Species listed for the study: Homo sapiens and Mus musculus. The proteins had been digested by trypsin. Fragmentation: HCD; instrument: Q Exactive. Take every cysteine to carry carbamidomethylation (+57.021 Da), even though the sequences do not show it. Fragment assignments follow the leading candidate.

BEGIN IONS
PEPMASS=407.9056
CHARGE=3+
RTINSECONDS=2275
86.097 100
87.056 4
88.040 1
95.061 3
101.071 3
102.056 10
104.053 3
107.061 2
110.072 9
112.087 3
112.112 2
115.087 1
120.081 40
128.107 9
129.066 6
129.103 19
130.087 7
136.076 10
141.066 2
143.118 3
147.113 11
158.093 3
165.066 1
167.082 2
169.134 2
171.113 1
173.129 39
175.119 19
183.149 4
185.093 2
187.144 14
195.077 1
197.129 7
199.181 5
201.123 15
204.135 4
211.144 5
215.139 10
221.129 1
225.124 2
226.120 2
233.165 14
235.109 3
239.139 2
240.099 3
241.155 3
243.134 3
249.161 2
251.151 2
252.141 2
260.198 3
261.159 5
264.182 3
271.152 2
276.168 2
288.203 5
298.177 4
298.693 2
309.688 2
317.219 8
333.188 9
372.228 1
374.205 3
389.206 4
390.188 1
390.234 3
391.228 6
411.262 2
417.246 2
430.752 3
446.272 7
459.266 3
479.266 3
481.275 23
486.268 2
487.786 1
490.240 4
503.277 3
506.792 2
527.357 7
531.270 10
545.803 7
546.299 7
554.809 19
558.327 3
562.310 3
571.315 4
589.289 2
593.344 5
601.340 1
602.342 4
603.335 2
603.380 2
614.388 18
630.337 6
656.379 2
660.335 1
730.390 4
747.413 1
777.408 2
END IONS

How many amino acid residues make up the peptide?
It contains 10 residues.

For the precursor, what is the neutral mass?
It comes to 1220.695 Da, via (m/z − 1.00728) × 3.

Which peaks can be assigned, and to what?
y1 = 175.119, y5²⁺ = 309.688, y6 = 747.413, y6²⁺ = 374.205, y7²⁺ = 430.752, y8²⁺ = 481.275, y9²⁺ = 554.809, b2 = 261.159, y1-NH3 = 158.093, y5-NH3 = 601.340, y6-NH3 = 730.390, y9-H2O²⁺ = 545.803, y9-NH3²⁺ = 546.299, a2 = 233.165, Imm-L/I = 86.097, Imm-E = 102.056, Imm-R-NH3 = 112.087, Imm-F = 120.081

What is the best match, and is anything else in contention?
IFTIESTRVR, probability 0.99